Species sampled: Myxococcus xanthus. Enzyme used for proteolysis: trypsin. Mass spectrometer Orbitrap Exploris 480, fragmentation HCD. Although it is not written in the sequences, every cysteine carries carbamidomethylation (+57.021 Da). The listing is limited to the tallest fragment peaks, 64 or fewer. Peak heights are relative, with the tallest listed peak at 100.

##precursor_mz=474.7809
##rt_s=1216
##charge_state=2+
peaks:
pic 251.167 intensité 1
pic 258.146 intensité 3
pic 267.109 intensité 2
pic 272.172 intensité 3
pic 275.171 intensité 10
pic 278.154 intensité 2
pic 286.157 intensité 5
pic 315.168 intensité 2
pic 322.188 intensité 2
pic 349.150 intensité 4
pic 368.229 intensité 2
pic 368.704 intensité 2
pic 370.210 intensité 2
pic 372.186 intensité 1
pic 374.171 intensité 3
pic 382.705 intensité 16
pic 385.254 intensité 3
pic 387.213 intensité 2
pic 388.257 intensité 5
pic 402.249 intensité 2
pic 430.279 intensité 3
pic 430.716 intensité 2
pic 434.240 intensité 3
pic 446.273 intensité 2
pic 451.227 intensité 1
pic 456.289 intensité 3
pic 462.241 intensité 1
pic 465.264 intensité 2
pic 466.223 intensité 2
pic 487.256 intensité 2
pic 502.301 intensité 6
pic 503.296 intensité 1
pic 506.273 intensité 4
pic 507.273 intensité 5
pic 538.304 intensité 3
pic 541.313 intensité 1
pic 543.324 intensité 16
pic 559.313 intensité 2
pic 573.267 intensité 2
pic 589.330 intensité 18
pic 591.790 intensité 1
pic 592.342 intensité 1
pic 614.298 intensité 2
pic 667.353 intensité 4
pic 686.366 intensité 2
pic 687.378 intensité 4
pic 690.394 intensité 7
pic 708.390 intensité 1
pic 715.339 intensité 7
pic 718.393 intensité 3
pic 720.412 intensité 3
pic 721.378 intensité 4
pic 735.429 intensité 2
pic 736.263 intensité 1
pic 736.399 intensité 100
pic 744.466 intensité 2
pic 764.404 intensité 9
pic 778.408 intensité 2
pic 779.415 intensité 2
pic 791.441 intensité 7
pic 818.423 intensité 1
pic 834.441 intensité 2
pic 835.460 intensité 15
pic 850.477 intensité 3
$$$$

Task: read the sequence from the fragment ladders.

The precursor appears at m/z 474.7809 with charge 2+; its neutral mass is 947.547 Da.

From the C-terminus, the y series, with water plus one proton (19.018) as its origin:
y ion 275.171: +256.153 = possibly K + Q (order not shown)
y ion 388.257: +113.086 = L/I
y ion 502.301: +114.044 = N
y ion 589.330: +87.029 = S
y ion 736.399: +147.069 = F
y ion 835.460: +99.061 = V
Difference between MH+ and the last y ion: 113.09 = L/I

Result: LVFSNL[gap 256.153], incomplete where a mass is shown. L = Leu or Ile.

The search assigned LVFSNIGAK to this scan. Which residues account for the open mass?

GAK weighs 256.154, for the gap of 256.153.
Whole peptide: calculated 947.544 Da, measured 947.547.

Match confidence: secure, 99%
Ion assignments: 258.146 [y3-NH3], 275.171 [y3], 315.168 [internal-SNI], 349.150 [internal-FSN], 368.704 [y7(2+)], 372.186 [internal-SNIG], 388.257 [y4], 502.301 [y5], 589.330 [y6], 718.393 [y7-H2O], 736.399 [y7], 835.460 [y8]